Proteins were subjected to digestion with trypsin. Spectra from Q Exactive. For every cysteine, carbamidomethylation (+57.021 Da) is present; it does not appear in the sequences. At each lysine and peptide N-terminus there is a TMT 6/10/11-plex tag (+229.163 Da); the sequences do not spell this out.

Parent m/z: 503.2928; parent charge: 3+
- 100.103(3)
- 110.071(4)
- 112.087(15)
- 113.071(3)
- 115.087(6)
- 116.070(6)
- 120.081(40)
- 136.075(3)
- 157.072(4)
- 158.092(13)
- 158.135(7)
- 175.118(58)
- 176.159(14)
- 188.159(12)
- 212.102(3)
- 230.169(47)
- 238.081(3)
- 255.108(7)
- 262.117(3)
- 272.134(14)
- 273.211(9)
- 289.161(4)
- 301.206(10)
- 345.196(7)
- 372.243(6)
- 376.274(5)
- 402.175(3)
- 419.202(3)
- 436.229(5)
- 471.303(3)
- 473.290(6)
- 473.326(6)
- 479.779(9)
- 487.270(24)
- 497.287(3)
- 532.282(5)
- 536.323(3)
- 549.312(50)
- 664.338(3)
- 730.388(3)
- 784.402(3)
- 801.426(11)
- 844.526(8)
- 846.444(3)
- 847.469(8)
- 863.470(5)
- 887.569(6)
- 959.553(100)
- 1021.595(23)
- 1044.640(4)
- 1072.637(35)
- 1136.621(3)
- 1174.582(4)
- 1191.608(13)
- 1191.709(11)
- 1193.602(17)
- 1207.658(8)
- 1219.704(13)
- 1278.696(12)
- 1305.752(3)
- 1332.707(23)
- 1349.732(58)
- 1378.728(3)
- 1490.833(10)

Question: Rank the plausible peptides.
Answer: AADKDLFNR, confident

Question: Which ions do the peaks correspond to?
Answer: 959.553 [b5], 175.118 [y1], 549.312 [y4], 230.169 [intact tag], 120.081 [F immonium], 1072.637 [b6], 487.270 [b3], 1021.595 [y6], 112.087 [R-NH3 immonium], 272.134 [y2-NH3], 158.092 [y1-NH3], 1219.704 [b7], 1191.709 [a7], 301.206 [b1], 273.211 [a1], 1207.658 [y8], 844.526 [b4], 372.243 [b2], 473.290 [int DK], 532.282 [y4-NH3], 436.229 [y3], 1044.640 [a6], 289.161 [y2], 497.287 [precursor-H2O³⁺], 664.338 [y5], 419.202 [y3-NH3], 262.117 [int FN], 1136.621 [y7]